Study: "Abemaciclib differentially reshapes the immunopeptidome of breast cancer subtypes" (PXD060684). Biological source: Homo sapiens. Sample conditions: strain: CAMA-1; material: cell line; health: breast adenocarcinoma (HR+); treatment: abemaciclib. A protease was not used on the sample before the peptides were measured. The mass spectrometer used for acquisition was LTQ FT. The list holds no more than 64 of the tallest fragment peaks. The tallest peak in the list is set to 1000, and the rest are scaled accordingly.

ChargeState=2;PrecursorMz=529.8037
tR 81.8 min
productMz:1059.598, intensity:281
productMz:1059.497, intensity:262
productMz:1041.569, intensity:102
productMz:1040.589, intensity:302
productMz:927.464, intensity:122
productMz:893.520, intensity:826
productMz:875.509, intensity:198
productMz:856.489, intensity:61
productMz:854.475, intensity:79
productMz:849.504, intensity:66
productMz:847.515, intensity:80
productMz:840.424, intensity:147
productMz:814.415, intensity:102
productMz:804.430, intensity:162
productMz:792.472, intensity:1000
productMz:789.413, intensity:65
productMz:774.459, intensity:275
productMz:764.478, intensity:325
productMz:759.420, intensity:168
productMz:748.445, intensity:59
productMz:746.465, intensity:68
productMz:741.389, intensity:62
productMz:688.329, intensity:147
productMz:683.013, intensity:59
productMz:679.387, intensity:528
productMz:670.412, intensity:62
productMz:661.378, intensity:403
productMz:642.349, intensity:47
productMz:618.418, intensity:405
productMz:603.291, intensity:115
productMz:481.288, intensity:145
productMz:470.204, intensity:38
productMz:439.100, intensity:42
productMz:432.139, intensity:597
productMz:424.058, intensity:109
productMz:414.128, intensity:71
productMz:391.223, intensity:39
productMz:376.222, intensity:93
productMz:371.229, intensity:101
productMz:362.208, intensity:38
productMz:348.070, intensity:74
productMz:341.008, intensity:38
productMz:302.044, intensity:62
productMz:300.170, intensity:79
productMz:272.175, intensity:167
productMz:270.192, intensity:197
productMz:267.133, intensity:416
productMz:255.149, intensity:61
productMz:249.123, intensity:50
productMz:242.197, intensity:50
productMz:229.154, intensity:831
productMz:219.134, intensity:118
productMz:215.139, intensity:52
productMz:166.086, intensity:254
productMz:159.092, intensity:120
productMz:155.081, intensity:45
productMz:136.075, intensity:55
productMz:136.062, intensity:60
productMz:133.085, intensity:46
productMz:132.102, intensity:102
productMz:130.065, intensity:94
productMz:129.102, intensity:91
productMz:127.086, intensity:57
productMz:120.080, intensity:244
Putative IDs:
1. RLPGGPTLTF - 99%
Modified residues: none
Formula: C49H79N13O13
Precursor mass error: +0.8 ppm
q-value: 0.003
Source protein: Suppressor of SWI4 1 homolog (PPAN, Q9NQ55)
Residues: 101-110
Species: Homo sapiens
Order not fixed by the main ion series: R1-L2, P3-G5, P6-T7
Fragment annotation:
productMz:1059.598, intensity:281, ann:?
productMz:1059.497, intensity:262, ann:?
productMz:1041.569, intensity:102, ann:?
productMz:1040.589, intensity:302, ann:?
productMz:927.464, intensity:122, ann:?
productMz:893.520, intensity:826, ann:b9
productMz:875.509, intensity:198, ann:b9-H2O
productMz:856.489, intensity:61, ann:?
productMz:854.475, intensity:79, ann:?
productMz:849.504, intensity:66, ann:?
productMz:847.515, intensity:80, ann:?
productMz:840.424, intensity:147, ann:?
productMz:814.415, intensity:102, ann:?
productMz:804.430, intensity:162, ann:?
productMz:792.472, intensity:1000, ann:b8
productMz:789.413, intensity:65, ann:y8
productMz:774.459, intensity:275, ann:b8-H2O
productMz:764.478, intensity:325, ann:a8
productMz:759.420, intensity:168, ann:?
productMz:748.445, intensity:59, ann:?
productMz:746.465, intensity:68, ann:?
productMz:741.389, intensity:62, ann:?
productMz:688.329, intensity:147, ann:?
productMz:683.013, intensity:59, ann:?
productMz:679.387, intensity:528, ann:b7
productMz:670.412, intensity:62, ann:?
productMz:661.378, intensity:403, ann:b7-H2O
productMz:642.349, intensity:47, ann:?
productMz:618.418, intensity:405, ann:?
productMz:603.291, intensity:115, ann:?
productMz:481.288, intensity:145, ann:b5
productMz:470.204, intensity:38, ann:?
productMz:439.100, intensity:42, ann:?
productMz:432.139, intensity:597, ann:?
productMz:424.058, intensity:109, ann:?
productMz:414.128, intensity:71, ann:?
productMz:391.223, intensity:39, ann:?
productMz:376.222, intensity:93, ann:?
productMz:371.229, intensity:101, ann:?
productMz:362.208, intensity:38, ann:y3-H2O
productMz:348.070, intensity:74, ann:?
productMz:341.008, intensity:38, ann:?
productMz:302.044, intensity:62, ann:?
productMz:300.170, intensity:79, ann:?
productMz:272.175, intensity:167, ann:?
productMz:270.192, intensity:197, ann:b2
productMz:267.133, intensity:416, ann:y2
productMz:255.149, intensity:61, ann:?
productMz:249.123, intensity:50, ann:y2-H2O
productMz:242.197, intensity:50, ann:a2
productMz:229.154, intensity:831, ann:?
productMz:219.134, intensity:118, ann:?
productMz:215.139, intensity:52, ann:int. TL
productMz:166.086, intensity:254, ann:y1
productMz:159.092, intensity:120, ann:?
productMz:155.081, intensity:45, ann:int. PG
productMz:136.075, intensity:55, ann:?
productMz:136.062, intensity:60, ann:?
productMz:133.085, intensity:46, ann:?
productMz:132.102, intensity:102, ann:?
productMz:130.065, intensity:94, ann:?
productMz:129.102, intensity:91, ann:?
productMz:127.086, intensity:57, ann:int. PG-CO
productMz:120.080, intensity:244, ann:F immonium